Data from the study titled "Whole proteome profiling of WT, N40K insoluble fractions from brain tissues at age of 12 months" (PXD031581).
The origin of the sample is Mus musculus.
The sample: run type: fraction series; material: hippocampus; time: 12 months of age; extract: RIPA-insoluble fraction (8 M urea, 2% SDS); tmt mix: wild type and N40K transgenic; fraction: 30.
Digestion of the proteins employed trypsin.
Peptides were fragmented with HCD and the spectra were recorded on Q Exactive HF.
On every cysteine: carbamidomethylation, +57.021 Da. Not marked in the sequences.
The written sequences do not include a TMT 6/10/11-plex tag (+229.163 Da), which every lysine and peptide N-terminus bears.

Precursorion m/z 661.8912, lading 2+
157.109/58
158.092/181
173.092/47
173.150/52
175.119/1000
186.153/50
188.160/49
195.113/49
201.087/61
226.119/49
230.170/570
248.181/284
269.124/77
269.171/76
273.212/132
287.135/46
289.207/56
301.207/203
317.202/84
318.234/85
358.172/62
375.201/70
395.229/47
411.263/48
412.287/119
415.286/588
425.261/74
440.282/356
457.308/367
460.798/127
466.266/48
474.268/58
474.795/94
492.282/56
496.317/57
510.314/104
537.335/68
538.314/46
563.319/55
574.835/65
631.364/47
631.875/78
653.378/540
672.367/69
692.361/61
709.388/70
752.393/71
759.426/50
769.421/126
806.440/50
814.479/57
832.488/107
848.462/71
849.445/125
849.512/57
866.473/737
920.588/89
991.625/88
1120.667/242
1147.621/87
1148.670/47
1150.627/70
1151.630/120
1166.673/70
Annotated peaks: 175.119 = y_1 +R; 375.201 = y_3 +AE; 474.268 = y_4 +V; 672.367 = y_6 +PT; 769.421 = y_7 +P; 866.473 = y_8 +P; 301.207 = b_1 +A; 457.308 = b_2 +R; 849.512 = b_6; 425.261 = b_6^2+; 474.795 = b_7^2+ +V; 510.314 = b_8^2+ +A; 1148.670 = b_9 +E; 574.835 = b_9^2+; 157.109 = y_1-H2O; 158.092 = y_1-NH3; 287.135 = y_2-NH3; 358.172 = y_3-NH3; 752.393 = y_7-NH3; 848.462 = y_8-H2O; 849.445 = y_8-NH3; 440.282 = b_2-NH3; 537.335 = b_3-NH3; 832.488 = b_6-NH3; 273.212 = a_1; 1120.667 = a_9; 653.378 = precursor-NH3^2+; 173.092 = internal AE-CO; 195.113 = internal PP; 201.087 = internal AE; 395.229 = internal PPTV; 466.266 = internal PPTVA; 492.282 = internal PPPTV; 563.319 = internal PPPTVA; 230.170 = tag ion
Proposed peptides:
#1 ARPPPTVAER, near certain
Modifications: only the fixed ones
Matched intensity: 69%
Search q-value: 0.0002
From protein: BTB/POZ domain-containing protein 17 (Btbd17, Q9DB72)
Observed mass: 1321.768 Da